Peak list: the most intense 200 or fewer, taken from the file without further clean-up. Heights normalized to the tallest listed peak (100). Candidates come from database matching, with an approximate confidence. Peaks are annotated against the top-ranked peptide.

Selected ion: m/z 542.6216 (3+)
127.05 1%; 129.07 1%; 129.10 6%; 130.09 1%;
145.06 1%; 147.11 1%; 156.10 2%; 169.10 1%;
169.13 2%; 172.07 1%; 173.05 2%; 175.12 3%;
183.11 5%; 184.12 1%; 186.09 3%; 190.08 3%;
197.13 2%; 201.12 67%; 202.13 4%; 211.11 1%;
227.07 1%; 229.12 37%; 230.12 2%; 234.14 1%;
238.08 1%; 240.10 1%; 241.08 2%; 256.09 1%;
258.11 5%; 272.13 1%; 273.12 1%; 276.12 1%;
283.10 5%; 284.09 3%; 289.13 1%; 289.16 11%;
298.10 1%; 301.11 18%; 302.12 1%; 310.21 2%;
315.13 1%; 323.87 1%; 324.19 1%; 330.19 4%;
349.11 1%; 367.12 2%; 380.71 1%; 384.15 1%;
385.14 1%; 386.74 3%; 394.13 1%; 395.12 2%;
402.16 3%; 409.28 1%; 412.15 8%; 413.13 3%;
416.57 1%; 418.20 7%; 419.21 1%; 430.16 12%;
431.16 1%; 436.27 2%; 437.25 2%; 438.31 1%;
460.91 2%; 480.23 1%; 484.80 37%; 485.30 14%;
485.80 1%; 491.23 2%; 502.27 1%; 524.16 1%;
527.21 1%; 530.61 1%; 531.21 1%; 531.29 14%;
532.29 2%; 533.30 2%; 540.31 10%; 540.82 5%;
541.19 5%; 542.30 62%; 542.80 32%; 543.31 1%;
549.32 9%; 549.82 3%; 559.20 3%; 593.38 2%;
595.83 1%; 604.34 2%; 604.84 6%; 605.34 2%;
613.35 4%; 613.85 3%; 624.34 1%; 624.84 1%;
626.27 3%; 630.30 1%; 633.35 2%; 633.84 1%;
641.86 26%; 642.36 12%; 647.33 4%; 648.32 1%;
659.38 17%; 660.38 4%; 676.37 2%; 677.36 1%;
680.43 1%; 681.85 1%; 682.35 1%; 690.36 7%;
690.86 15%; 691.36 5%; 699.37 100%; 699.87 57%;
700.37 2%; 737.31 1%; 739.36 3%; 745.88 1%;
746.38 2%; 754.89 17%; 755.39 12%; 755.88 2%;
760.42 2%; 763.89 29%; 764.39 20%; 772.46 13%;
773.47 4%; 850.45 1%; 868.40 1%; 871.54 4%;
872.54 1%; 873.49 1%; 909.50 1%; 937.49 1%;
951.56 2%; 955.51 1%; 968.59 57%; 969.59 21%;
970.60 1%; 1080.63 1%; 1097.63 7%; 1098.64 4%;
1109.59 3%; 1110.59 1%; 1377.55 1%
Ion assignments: 699.37 = y12^2, 201.12 = a2, 968.59 = y8, 699.87 = y12^2 M+1, 229.12 = b2, 484.80 = y8^2, 763.89 = y13^2, 641.86 = y11^2, 969.59 = y8 M+1, 764.39 = y13^2 M+1, 301.11 = int. N[Deamidated]GQ, 659.38 = y5, 754.89 = y13-H2O^2, 690.86 = y12-NH3^2, 485.30 = y8^2 M+1, 531.29 = y4, 772.46 = y6, 642.36 = y11^2 M+1, 755.39 = y13-H2O^2 M+1, 430.16 = int. EN[Deamidated]GQ, 289.16 = y2, 540.31 = y9-H2O^2, 549.32 = y9^2, 690.36 = y12-H2O^2, 1097.63 = y9, 418.20 = y3, 540.82 = y9-H2O^2 M+1, 691.36 = y12-NH3^2 M+1, 258.11 = int. QE, 202.13 = a2 M+1, 330.19 = y5^2, 871.54 = y7, 613.35 = y10^2, 660.38 = y5 M+1, 773.47 = y6 M+1, 1098.64 = y9 M+1, 549.82 = y9^2 M+1, 386.74 = y6^2, 186.09 = int. GQ, 613.85 = y10^2 M+1, 175.12 = y1, 173.05 = int. N[Deamidated]G, 197.13 = int. PV, 633.35 = y11-NH3^2, 169.13 = int. PV-CO, 700.37 = y12^2 M+2, 532.29 = y4 M+1, 604.34 = y10-H2O^2, 951.56 = y8-NH3, 436.27 = y7^2, 533.30 = y4 M+2, 310.21 = int. PVI, 145.06 = int. N[Deamidated]G-CO, 431.16 = int. EN[Deamidated]GQ M+1, 872.54 = y7 M+1, 302.12 = int. N[Deamidated]GQ M+1, 438.31 = int. PVIK, 315.13 = int. GQE, 272.13 = y2-NH3, 680.43 = int. PVIKLE, 240.10 = int. QE-H2O, 419.21 = y3 M+1, 970.60 = y8 M+2, 485.80 = y8^2 M+2, 737.31 = b7-H2O, 595.83 = b11-H2O^2, 211.11 = b2-H2O
Interpretation: VEN[Deamidated]GQEPVIKLENR
Confidence in the match: very strong
Alternatives: none
Modified residues: deamidation on N3
Explained intensity: 77%
Backbone bonds with an ion: 13 of 13
Protein match: Double-stranded RNA-specific adenosine deaminase (ADAR, P55265)
Protein positions: 409-422
Precursor neutral mass: 1624.843 Da
Order not fixed by the main ion series: none

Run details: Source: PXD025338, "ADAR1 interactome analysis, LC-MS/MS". Species of origin: Homo sapiens. The sample: strain: HEK-293T; material: cells. The proteins were cleaved with trypsin. Fragment spectra were generated by HCD and measured on Q Exactive.